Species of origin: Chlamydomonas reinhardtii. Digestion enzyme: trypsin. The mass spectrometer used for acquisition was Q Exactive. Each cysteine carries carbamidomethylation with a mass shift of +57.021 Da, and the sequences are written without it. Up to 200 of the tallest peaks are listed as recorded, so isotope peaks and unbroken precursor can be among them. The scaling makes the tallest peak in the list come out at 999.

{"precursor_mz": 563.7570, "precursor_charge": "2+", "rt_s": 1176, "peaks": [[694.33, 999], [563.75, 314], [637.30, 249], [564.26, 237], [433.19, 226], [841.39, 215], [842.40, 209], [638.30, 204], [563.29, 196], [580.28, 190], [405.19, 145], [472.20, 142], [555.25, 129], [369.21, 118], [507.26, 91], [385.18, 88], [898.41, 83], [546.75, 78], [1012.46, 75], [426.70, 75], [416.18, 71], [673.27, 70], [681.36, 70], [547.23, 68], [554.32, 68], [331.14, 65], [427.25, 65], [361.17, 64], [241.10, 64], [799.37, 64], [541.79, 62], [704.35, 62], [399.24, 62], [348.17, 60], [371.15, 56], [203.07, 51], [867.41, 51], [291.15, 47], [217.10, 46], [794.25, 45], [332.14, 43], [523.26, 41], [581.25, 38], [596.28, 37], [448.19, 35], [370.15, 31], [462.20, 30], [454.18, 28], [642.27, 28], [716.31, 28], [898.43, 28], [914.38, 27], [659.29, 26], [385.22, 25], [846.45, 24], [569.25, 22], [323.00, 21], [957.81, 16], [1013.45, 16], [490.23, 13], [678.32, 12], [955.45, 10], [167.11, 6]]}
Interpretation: GGGGGFGGGGFGSR, 99%
Molecular formula: C47H67N17O16; Theoretical neutral mass: 1125.4952 Da; Precursor error: +3.8 ppm; Cleavages seen: 8 of 13; Protein: Keratin, type II cytoskeletal 2 epidermal (KRT2, P35908); Species: Homo sapiens; Precursor neutral mass: 1125.499 Da; Specificity: one end was not made by the enzyme; Residues whose order the peaks leave open: G10-R14
Marked peaks:
| m/z | ion |
|---|---|
| 405.19 | a6 |
| 433.19 | b6 |
| 472.20 | b7-H2O |
| 523.26 | y5 |
| 547.23 | b8 |
| 555.25 | precursor-NH3²⁺ |
| 563.75 | precursor²⁺ |
| 580.28 | y6 |
| 637.30 | y7 |
| 638.30 | y7 isotope |
| 694.33 | y8 |
| 841.39 | y9 |
| 842.40 | y9 isotope |
| 898.41 | y10 |
| 955.45 | y11 |
| 1012.46 | y12 |